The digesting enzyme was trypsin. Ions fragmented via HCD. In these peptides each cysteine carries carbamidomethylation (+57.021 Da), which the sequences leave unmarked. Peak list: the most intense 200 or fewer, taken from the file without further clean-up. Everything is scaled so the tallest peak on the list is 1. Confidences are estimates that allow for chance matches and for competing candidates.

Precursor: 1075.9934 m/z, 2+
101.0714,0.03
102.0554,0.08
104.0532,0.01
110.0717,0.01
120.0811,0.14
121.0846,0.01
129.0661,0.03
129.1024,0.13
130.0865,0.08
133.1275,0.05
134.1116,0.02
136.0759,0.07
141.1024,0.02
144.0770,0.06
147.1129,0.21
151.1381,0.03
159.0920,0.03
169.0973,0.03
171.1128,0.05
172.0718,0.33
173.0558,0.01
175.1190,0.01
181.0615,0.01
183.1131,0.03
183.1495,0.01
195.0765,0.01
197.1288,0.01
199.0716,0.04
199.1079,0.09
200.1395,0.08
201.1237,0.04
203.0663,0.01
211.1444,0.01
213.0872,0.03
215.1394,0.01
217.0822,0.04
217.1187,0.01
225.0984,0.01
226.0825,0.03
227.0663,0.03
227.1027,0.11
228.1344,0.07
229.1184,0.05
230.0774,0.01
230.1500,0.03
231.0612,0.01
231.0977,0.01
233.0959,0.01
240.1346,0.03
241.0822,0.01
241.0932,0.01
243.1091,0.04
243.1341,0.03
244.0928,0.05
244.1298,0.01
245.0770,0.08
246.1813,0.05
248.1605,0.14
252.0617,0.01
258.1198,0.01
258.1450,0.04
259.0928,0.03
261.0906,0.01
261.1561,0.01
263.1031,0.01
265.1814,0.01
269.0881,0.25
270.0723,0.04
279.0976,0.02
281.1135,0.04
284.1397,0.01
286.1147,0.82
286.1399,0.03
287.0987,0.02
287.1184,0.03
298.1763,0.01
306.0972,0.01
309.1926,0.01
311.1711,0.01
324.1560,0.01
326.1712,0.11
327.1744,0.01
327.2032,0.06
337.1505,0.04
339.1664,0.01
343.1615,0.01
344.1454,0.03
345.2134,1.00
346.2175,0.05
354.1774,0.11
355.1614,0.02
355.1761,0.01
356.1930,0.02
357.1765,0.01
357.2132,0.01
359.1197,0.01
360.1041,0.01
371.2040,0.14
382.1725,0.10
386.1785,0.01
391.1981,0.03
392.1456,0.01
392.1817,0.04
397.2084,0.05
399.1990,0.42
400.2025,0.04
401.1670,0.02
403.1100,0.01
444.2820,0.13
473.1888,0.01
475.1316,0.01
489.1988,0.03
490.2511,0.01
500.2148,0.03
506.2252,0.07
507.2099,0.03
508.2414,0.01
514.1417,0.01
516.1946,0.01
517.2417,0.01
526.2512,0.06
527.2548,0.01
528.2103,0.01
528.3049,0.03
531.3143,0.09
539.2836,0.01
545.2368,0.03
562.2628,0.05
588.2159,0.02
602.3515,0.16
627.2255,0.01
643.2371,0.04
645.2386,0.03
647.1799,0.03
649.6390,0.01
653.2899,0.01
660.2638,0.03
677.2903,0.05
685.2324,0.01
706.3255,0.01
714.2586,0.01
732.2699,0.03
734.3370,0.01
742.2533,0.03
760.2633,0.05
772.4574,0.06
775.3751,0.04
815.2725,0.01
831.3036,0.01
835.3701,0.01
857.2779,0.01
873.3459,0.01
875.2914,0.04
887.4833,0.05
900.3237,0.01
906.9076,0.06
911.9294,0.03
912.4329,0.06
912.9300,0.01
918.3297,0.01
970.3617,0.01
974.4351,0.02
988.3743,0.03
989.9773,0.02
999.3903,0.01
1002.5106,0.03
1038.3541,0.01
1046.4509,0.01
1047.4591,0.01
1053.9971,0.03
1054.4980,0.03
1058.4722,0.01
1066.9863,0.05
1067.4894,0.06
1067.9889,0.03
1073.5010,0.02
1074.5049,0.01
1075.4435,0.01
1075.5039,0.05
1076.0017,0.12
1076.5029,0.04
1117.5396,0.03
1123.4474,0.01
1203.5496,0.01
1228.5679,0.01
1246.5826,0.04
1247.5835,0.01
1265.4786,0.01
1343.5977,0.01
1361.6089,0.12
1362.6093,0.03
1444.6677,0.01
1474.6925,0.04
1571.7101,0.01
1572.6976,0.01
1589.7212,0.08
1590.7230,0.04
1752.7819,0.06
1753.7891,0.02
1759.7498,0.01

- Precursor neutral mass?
  The calculation (m/z − 1.00728) × 2 returns 2149.972 Da.

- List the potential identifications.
    (carb)-QNLYDLDEDDDGIASVPTK - firm

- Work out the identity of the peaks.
  147.1129 [y1], 248.1605 [y2], 345.2134 [y3], 444.2820 [y4], 531.3143 [y5], 602.3515 [y6], 772.4574 [y8], 887.4833 [y9], 1002.5106 [y10], 1117.5396 [y11], 1246.5826 [y12], 1361.6089 [y13], 1474.6925 [y14], 1589.7212 [y15], 1752.7819 [y16], 172.0718 [b1], 286.1147 [b2], 399.1990 [b3], 562.2628 [b4], 677.2903 [b5], 129.1024 [y1-H2O], 130.0865 [y1-NH3], 230.1500 [y2-H2O], 327.2032 [y3-H2O], 1228.5679 [y12-H2O], 1343.5977 [y13-H2O], 1571.7101 [y15-H2O], 269.0881 [b2-NH3], 382.1725 [b3-NH3], 545.2368 [b4-NH3], 660.2638 [b5-NH3], 144.0770 [a1], 258.1198 [a2], 371.2040 [a3], 1066.9863 [p-H2O(2+)], 171.1128 [int(GI)], 173.0558 [int(DG)], 197.1288 [int(VP)], 199.1079 [int(PT)], 200.1395 [int(NL-CO)], 201.1237 [int(DL-CO)], 203.0663 [int(DD-CO)], 217.0822 [int(DE-CO)], 227.0663 [int(DE-H2O)], 228.1344 [int(NL)], 229.1184 [int(DL)], 231.0612 [int(DD)], 240.1346 [int(ASV-H2O)], 245.0770 [int(DE)], 258.1450 [int(ASV)], 279.0976 [int(YD)], 286.1399 [int(DGI)], 298.1763 [int(VPT)], 344.1454 [int(DLD)], 357.1765 [int(DGIA)], 360.1041 [int(DED)], 391.1981 [int(NLY)], 392.1817 [int(LYD)], 401.1670 [int(DDGI)], 403.1100 [int(DDDG)], 473.1888 [int(DLDE)], 475.1316 [int(DEDD)], 506.2252 [int(NLYD)], 507.2099 [int(YDLD)], 101.0714 [Q immonium], 102.0554 [E immonium], 136.0759 [Y immonium], 287.1184 [b2 M+1], 346.2175 [y3 M+1], 400.2025 [b3 M+1], 1067.4894 [p-H2O(2+) M+1], 1067.9889 [p-H2O(2+) M+2], 1247.5835 [y12 M+1], 1362.6093 [y13 M+1], 1590.7230 [y15 M+1], 1753.7891 [y16 M+1]

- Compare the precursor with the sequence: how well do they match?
  Taking 1075.9898 as the calculated m/z, the error equals +3.3 ppm.